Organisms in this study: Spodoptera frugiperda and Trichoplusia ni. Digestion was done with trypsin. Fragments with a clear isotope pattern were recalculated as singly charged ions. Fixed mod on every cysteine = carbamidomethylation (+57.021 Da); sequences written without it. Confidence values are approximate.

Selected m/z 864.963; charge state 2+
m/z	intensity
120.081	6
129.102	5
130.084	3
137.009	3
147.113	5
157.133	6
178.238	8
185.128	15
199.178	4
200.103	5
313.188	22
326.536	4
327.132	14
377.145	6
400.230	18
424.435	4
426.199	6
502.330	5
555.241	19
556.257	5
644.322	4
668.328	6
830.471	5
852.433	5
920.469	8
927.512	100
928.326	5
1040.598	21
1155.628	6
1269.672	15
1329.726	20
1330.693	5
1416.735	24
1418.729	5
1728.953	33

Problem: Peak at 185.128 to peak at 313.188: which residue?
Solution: The peaks are 128.060 apart, matching glutamine (Q) with residue mass 128.059.

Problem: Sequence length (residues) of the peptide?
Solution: A total of 15 residues.

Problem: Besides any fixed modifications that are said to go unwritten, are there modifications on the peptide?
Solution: No modifications to list.

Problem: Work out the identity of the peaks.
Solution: imm F at 120.081, y1-H2O at 129.102, y1-NH3 at 130.084, y1 at 147.113, a2 at 157.133, b2 at 185.128, internal AQ at 200.103, b3 at 313.188, internal PND at 327.132, internal FND at 377.145, internal PNDV at 426.199, y4 at 502.330, internal PNDVE at 555.241, internal PNDVEL at 668.328, y7 at 830.471, y8 at 927.512, y9 at 1040.598, y10 at 1155.628, y11 at 1269.672, y12 at 1416.735

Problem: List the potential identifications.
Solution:
#1 LAQFNDLPNDVELLK, very strong

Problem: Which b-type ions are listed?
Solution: b2 and b3.

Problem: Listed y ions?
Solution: y1, y4, y7, y8, y9, y10, y11 and y12.

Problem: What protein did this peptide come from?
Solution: Uncharacterized protein LOC118277469 isoform X1 (LOC118277469, A0A9R0EX24, Spodoptera frugiperda), residues 1170 to 1184; the same sequence is also encoded elsewhere (other genes: 2).

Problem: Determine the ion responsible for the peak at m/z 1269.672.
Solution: m/z 1269.672: y11, the last 11 residues (NDLPNDVELLK), charge 1+.